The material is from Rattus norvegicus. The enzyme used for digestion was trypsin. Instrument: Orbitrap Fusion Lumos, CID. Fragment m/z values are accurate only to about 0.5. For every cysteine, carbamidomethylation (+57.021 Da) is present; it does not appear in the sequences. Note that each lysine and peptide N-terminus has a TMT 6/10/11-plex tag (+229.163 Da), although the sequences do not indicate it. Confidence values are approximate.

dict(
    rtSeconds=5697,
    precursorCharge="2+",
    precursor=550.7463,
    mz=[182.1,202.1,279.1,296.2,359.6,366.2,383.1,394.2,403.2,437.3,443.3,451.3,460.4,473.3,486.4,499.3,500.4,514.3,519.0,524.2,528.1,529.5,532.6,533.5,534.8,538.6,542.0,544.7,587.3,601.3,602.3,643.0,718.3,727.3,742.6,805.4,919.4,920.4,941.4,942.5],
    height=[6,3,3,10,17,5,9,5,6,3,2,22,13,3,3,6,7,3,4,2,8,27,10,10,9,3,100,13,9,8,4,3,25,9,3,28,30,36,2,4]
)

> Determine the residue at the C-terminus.
It is tyrosine (Y).

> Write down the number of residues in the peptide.
Its length is 7 residues.

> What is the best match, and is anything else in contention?
ENNMSNY (0.99)

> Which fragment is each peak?
542.0 precursor-H2O^2 | 919.4 b6 | 805.4 b5 | 718.3 b4 | 296.2 y2 | 383.1 y3 | 587.3 b3 | 182.1 y1 | 366.2 y3-NH3 | 279.1 y2-NH3 | 514.3 y4 | 473.3 b2